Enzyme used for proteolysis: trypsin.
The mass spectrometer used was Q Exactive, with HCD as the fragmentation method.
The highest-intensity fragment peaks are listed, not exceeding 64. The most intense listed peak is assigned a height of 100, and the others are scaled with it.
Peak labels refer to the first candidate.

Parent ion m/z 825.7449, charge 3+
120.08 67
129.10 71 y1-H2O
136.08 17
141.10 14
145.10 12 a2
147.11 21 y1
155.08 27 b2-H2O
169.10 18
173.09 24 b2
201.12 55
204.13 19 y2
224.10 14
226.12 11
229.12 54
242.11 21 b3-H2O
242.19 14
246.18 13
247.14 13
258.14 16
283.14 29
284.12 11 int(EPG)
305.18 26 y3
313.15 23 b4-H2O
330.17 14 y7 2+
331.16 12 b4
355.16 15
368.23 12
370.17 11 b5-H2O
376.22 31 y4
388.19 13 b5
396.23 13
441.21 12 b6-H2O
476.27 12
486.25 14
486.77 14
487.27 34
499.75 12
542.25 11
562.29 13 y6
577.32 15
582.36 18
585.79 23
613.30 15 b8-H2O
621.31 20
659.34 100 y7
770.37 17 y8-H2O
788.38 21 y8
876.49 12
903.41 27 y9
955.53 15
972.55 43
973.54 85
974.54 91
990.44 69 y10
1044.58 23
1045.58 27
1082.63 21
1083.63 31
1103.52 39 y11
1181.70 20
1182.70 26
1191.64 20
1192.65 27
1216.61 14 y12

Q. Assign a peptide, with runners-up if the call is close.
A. {"ATSAGATALNSAATALLSDEPGEATGK": "99%"}

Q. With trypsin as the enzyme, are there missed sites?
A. No.

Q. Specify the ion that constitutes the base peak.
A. The annotation at m/z 659.34 is y7, which stands for the last 7 residues (PGEATGK), charge 1+.

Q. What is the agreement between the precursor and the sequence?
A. theoretical_mz=825.7452; error=-0.3 ppm.